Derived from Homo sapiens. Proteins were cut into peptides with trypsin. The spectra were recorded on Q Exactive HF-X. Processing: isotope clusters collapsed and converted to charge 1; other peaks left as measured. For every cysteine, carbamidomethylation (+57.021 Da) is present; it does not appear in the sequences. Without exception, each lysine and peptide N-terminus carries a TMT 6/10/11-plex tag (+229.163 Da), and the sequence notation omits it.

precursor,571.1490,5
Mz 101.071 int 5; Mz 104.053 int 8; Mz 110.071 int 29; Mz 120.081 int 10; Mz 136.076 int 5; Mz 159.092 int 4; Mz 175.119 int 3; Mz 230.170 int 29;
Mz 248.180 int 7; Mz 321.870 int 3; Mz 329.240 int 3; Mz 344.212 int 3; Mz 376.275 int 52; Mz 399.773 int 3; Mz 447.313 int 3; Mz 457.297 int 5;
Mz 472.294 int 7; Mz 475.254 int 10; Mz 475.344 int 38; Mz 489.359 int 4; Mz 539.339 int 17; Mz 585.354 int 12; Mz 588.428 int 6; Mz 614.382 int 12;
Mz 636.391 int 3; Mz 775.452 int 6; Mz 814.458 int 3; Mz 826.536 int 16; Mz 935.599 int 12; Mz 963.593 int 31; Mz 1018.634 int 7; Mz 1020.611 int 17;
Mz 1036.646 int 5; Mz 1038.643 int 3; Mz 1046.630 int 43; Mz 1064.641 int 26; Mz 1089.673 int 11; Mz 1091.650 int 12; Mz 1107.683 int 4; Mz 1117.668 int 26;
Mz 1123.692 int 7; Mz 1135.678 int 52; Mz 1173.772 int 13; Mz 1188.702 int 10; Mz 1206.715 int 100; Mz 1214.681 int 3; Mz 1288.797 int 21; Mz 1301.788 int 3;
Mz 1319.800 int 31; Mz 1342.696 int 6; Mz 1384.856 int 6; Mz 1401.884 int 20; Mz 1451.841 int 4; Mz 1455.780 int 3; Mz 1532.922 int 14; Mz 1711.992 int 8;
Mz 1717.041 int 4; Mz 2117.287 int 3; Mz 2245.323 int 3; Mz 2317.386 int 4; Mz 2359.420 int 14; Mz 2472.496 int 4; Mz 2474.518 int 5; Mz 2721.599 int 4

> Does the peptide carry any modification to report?
The answer is no.

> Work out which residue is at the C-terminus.
K, that is, lysine.

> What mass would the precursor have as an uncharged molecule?
In daltons, 2850.709, from (m/z − 1.00728) × 5.

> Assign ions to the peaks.
376.275 is y(1) +K, 475.344 is y(2) +V, 588.428 is y(3) +L, 1173.772 is y(6) +KNN, 1288.797 is y(7) +D, 1401.884 is y(8) +L, 1532.922 is y(9) +M, 1717.041 is y(11) +AL, 614.382 is b(3) +RLD, 826.536 is b(5) +LV, 963.593 is b(6) +H, 321.870 is b(6)+++, 1064.641 is b(7) +T, 1135.678 is b(8) +A, 1206.715 is b(9) +A, 1319.800 is b(10) +L, 636.391 is y(7)-NH3++, 1384.856 is y(8)-NH3, 1046.630 is b(7)-H2O, 1117.668 is b(8)-H2O, 1188.702 is b(9)-H2O, 1301.788 is b(10)-H2O, 935.599 is a(6), 1036.646 is a(7), 1107.683 is a(8), 104.053 is Imm-M, 110.071 is Imm-H, 230.170 is intact tag

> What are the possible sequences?
RLDLVHTAALMLDKNNLVK (0.99)

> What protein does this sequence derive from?
U5 small nuclear ribonucleoprotein 200 kDa helicase (SNRNP200, O75643), residues 953 to 971.

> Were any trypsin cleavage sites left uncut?
2: after R1 and K14.

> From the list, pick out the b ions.
b3, b5, b6, b7, b8, b9 and b10.